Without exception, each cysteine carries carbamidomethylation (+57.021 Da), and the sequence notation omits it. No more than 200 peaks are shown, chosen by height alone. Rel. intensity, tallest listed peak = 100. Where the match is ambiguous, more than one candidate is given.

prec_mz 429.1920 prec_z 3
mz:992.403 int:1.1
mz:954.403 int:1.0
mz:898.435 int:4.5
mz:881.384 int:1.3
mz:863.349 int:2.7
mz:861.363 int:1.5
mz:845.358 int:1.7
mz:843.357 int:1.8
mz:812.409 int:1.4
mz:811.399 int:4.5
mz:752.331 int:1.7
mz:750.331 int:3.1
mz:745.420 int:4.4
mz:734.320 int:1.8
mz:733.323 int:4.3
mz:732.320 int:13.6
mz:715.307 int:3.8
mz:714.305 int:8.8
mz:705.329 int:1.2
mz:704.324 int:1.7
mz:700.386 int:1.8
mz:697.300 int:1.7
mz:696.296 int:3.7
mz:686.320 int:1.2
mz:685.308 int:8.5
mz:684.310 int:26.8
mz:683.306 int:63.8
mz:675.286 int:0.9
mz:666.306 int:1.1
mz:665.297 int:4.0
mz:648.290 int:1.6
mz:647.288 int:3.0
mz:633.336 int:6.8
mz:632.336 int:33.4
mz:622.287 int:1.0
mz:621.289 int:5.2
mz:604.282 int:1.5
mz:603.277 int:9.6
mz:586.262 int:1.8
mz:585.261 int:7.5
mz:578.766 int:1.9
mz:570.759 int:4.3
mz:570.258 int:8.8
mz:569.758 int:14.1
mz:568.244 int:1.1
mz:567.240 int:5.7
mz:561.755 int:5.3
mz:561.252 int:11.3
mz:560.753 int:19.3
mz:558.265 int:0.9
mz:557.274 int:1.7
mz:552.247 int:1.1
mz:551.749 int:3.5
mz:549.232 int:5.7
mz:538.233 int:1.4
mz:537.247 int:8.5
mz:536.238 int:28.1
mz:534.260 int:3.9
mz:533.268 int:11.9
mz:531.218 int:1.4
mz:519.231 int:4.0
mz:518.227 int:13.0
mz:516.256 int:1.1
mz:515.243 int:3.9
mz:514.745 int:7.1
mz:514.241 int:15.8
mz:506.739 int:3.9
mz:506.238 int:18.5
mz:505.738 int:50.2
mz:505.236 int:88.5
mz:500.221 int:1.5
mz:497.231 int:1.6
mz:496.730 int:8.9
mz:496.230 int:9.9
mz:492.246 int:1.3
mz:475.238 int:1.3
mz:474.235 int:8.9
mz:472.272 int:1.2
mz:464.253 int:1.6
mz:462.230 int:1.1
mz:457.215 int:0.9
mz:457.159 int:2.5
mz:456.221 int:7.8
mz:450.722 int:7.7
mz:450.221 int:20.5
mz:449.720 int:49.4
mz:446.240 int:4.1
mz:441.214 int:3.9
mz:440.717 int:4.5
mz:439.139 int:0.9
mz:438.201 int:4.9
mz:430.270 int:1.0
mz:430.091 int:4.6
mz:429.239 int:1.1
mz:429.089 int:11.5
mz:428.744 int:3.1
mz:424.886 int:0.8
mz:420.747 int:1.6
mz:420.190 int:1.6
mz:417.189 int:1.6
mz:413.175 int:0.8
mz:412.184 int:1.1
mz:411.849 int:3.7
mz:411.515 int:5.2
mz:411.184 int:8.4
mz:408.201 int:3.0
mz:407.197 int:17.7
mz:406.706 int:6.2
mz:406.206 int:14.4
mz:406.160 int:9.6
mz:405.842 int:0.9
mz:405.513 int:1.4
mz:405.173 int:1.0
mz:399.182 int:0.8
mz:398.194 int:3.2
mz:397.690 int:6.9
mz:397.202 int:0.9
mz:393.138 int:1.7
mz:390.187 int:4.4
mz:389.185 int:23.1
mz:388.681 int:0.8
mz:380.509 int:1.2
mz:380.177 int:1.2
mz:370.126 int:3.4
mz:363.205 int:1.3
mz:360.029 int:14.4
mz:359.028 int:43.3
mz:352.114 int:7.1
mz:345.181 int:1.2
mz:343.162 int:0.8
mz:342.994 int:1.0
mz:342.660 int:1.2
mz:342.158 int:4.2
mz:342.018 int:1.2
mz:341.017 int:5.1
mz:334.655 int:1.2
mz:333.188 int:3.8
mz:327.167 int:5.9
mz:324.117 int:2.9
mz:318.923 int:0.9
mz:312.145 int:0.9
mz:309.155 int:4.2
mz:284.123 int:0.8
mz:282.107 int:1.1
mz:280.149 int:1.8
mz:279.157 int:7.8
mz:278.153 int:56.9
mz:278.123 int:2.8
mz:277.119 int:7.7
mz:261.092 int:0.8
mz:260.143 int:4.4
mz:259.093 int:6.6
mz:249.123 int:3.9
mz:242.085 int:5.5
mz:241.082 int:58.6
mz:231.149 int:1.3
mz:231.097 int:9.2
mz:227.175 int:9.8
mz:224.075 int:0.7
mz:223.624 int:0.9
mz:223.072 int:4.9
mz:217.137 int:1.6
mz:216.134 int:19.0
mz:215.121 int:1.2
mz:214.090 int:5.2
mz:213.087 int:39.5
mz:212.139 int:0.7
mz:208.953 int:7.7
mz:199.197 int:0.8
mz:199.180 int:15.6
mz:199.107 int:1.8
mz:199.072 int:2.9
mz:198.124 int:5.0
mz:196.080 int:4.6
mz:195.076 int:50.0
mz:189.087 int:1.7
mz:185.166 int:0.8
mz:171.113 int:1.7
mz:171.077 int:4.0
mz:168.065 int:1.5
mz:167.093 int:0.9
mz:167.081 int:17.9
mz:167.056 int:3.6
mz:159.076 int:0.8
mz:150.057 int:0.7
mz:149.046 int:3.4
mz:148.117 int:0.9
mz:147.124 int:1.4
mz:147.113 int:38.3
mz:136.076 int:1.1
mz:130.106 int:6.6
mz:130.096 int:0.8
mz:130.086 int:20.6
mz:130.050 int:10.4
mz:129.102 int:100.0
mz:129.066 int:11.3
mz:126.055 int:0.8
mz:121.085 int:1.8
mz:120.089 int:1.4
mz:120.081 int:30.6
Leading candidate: EEESKFEEMK
Posterior probability: 0.99
Calculated monoisotopic mass: 1284.5544 Da | Share of listed intensity explained: 61% | Cleavages seen: 9 of 9 | Source protein: Nucleobindin-2 (NUCB2, P80303) | Measured neutral mass: 1284.554 Da
Matched peaks: 120.081 imm. F, 121.085 imm. F isotope, 129.102 y1-H2O, 130.086 y1-NH3, 147.113 y1, 148.117 y1 isotope, 198.124 int(SK-H2O), 216.134 int(SK), 217.137 int(SK) isotope, 231.097 a2, 241.082 b2-H2O, 242.085 b2-H2O isotope, 249.123 int(FE-CO), 259.093 b2, 260.143 y2-H2O, 261.092 int(EM), 277.119 int(FE), 278.123 int(FE) isotope, 278.153 y2, 279.157 y2 isotope, 342.158 y5++, 342.660 y5++ isotope, 343.162 y8+++, 363.205 int(SKF), 370.126 b3-H2O, 389.185 y3-H2O, 390.187 y3-H2O isotope, 397.202 y6-H2O++, 397.690 y6-NH3++, 398.194 y6-NH3++ isotope, 406.160 int(FEE), 406.206 y6++, 406.706 y6++ isotope, 407.197 y3, 408.201 y3 isotope, 440.717 y7-H2O++, 449.720 y7++, 450.221 y7++ isotope, 450.722 y7++ 2nd isotope, 457.159 b4-H2O, 492.246 int(ESKF), 505.236 y8-H2O++, 505.738 y8-H2O++ isotope, 506.238 y8-H2O++ 2nd isotope, 506.739 y8-H2O++ 3rd isotope, 514.241 y8++, 514.745 y8++ isotope, 515.243 y8++ 2nd isotope, 518.227 y4-H2O, 519.231 y4-H2O isotope, 534.260 int(KFEE), 536.238 y4, 569.758 y9-H2O++, 570.258 y9-H2O++ isotope, 570.759 y9-H2O++ 2nd isotope, 578.766 y9++, 665.297 y5-H2O, 666.306 y5-H2O isotope, 683.306 y5, 684.310 y5 isotope, 685.308 y5 2nd isotope, 732.320 b6-H2O, 733.323 b6-H2O isotope, 734.320 b6-H2O 2nd isotope, 750.331 b6, 811.399 y6, 812.409 y6 isotope, 861.363 b7-H2O, 898.435 y7

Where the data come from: The sample was prepared from Homo sapiens. Protease used: trypsin. Fragmentation type: HCD.